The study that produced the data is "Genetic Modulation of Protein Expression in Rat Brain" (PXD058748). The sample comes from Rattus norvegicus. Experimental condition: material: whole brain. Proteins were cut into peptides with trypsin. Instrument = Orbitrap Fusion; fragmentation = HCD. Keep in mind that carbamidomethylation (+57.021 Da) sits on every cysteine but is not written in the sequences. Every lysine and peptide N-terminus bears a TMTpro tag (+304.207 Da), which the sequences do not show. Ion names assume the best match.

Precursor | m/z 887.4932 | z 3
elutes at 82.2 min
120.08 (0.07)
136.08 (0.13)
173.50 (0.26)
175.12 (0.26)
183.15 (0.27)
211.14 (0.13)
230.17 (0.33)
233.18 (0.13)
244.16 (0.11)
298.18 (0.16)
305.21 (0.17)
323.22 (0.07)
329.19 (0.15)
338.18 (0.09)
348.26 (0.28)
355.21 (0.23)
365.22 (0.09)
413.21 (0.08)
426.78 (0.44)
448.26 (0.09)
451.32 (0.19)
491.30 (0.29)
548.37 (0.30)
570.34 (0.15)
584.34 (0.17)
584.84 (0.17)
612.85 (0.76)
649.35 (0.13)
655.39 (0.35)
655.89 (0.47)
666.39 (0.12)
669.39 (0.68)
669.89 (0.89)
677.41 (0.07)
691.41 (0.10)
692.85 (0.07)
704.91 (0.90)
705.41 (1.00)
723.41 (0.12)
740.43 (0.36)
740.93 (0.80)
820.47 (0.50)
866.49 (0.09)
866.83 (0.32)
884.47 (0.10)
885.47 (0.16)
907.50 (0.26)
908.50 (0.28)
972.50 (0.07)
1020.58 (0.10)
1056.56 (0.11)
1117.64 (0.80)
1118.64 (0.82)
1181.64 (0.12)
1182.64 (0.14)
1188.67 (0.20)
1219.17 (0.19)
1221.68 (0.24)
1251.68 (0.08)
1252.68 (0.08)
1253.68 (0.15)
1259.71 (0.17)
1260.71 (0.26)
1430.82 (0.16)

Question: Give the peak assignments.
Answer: y1+ 175.12, y8+ 884.47, y11+ 1181.64, y12+ 1252.68, b2++ 426.78, b3++ 491.30, b4++ 584.34, b5++ 612.85, b6++ 669.39, b7++ 704.91, b8++ 740.43, y3-CH4SO+ 355.21, y6-CH4SO+ 666.39, y7-CH4SO+ 723.41, y8-CH4SO+ 820.47, y9-CH4SO+ 907.50, y10-CH4SO+ 1020.58, y11-CH4SO+ 1117.64, y12-CH4SO+ 1188.67, y13-CH4SO+ 1259.71, int PIS 298.18, int PGPL 365.22, cleaved tag 305.21, b4++ isotope 584.84, b6++ isotope 669.89, b7++ isotope 705.41, y9-CH4SO+ isotope 908.50, y11-CH4SO+ isotope 1118.64, y11+ isotope 1182.64

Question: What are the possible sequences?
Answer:
#1 KDEWGLAAPISPGPLTPM[Oxidation]R (high, 98%)

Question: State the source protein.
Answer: Microtubule-associated protein 2 (Map2, P15146), residues 275 to 293.

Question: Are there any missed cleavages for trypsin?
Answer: 1 altogether: after K1.

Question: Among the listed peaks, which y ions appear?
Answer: y1, y8, y11 and y12.

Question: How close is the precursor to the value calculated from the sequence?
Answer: Theoretical m/z = 887.4957, thus error = -2.8 ppm.